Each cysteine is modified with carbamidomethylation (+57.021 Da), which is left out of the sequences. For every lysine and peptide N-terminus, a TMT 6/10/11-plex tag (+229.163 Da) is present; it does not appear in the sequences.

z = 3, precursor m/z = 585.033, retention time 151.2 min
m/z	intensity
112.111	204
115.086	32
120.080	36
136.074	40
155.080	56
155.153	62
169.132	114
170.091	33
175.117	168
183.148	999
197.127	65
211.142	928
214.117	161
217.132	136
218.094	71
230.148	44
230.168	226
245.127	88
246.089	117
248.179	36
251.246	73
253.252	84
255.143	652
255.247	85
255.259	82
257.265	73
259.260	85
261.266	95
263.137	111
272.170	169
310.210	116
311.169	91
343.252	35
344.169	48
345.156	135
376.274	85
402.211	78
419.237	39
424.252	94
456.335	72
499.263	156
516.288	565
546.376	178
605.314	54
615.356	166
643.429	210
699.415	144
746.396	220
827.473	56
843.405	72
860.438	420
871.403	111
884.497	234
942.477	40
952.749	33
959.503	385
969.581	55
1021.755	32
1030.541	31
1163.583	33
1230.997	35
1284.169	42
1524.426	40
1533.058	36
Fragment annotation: 376.274 is y1, 546.376 is y3, 643.429 is y4, 343.252 is b1, 456.335 is b2, 699.415 is b4, 827.473 is b5, 884.497 is b6, 230.168 is cleaved tag
Leading candidate: LLQDQGIIPGIK 90%
Elemental formula: C75[13C]8H143N17[15N]2O21
Bonds covered: 8 of 11
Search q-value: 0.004
Observed mass: 1752.077 Da

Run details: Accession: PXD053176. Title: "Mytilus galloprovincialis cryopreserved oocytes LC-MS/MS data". The sample analysed here came from Mytilus galloprovincialis. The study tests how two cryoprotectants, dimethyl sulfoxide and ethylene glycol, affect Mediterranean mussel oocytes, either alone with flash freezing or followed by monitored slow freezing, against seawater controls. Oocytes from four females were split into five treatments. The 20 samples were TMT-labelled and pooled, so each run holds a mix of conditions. The sample: material: oocytes; multiplexed conditions: seawater control, DMSO 1.5 M, ethylene glycol 1.5 M, each cryoprotectant with flash freezing or monitored slow freezing; fraction: 7. Protease used: trypsin. What were the spectra measured on? LTQ Orbitrap Elite.